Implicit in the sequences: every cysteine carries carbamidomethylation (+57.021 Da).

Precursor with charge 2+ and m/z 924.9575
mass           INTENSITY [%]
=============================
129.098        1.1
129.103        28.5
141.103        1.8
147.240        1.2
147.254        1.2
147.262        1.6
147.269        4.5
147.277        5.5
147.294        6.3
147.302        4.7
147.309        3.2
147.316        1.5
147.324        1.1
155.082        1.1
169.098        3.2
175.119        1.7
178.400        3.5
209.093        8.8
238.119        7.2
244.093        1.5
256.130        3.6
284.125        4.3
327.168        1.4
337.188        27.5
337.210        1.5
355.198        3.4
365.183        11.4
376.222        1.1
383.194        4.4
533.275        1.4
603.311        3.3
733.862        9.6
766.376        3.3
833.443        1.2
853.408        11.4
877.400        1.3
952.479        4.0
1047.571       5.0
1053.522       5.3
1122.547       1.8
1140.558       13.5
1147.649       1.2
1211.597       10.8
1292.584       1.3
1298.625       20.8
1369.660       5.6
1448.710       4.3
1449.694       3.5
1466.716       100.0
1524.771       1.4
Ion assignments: y1+ 175.12; y5+ 603.31; y6+ 766.38; y7+ 853.41; y8+ 952.48; y9+ 1053.52; y10+ 1140.56; y11+ 1211.60; y12+ 1298.63; y13+ 1369.66; y14+ 1466.72; y14++ 733.86; b3+ 284.13; b4+ 383.19; y10-H2O+ 1122.55; y14-H2O+ 1448.71; y14-NH3+ 1449.69; b2-H2O+ 209.09; b4-H2O+ 365.18; b6-H2O+ 533.28; a3+ 256.13; a4+ 355.20; PA-CO internal 141.10; PG internal 155.08; PA internal 169.10; PASA internal 327.17
Best hit: EPGVPASASTVSYGELER (very high, 99%)
Elemental formula: C79H125N21O30
Calculated mass: 1847.8901 Da
Error: +5.6 ppm
Cleavages seen: 12 of 17
Protein: Myosin heavy chain 14 (MYH14, A0A8D1YSS1)
Neutral mass: 1847.900 Da

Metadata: This one is from Sus scrofa domesticus. Cleavage enzyme: trypsin. Fragmentation by HCD; spectra measured on Orbitrap Fusion Lumos.